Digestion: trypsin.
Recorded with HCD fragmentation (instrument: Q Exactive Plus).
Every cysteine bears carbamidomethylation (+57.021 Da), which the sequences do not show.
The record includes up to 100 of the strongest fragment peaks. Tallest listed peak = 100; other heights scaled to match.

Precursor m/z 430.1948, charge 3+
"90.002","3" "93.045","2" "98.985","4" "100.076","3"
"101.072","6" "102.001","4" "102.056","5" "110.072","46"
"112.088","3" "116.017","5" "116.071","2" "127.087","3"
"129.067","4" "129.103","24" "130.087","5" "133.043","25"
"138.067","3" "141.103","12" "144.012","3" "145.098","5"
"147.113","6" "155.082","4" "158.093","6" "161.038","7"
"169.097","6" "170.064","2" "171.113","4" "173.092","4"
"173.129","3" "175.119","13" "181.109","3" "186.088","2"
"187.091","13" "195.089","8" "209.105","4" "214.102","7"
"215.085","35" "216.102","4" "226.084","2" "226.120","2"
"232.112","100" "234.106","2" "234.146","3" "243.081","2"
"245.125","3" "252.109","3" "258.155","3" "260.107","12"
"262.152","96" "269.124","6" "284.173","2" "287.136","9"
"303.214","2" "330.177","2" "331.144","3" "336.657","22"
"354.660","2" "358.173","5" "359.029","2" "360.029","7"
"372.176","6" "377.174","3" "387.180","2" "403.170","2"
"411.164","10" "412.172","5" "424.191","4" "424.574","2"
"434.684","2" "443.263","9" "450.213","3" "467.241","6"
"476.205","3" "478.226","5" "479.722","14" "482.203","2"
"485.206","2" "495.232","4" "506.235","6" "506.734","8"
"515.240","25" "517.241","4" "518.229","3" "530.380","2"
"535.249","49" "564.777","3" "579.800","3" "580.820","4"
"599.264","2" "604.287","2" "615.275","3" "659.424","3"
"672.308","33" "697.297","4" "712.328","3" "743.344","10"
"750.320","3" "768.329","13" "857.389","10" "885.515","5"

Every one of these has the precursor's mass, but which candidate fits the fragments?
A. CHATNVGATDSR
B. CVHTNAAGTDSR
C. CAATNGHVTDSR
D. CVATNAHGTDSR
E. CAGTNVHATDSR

Candidate D.

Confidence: secure, 99%
Peaks accounted for: 175.12 [y1] | 262.15 [y2] | 478.23 [y4] | 535.25 [y5] | 672.31 [y6] | 336.66 [y6++] | 743.34 [y7] | 372.18 [y7++] | 857.39 [y8] | 479.72 [y9++] | 515.24 [y10++] | 564.78 [y11++] | 260.11 [b2] | 331.14 [b3] | 158.09 [y1-NH3] | 245.13 [y2-NH3] | 517.24 [y5-H2O] | 506.24 [y10-H2O++] | 599.26 [b6-H2O] | 133.04 [a1] | 232.11 [a2] | 424.19 [precursor-H2O+++] | 145.10 [int(AT-CO)] | 155.08 [int(AT-H2O)] | 171.11 [int(VA)] | 173.09 [int(AT)] | 181.11 [int(AH-CO)] | 186.09 [int(NA)] | 195.09 [int(HG)] | 209.11 [int(AH)] | 269.12 [int(ATN-H2O)] | 287.14 [int(ATN)] | 358.17 [int(ATNA)] | 411.16 [int(HGTD)] | 110.07 [imm. H] | 112.09 [imm. R-NH3]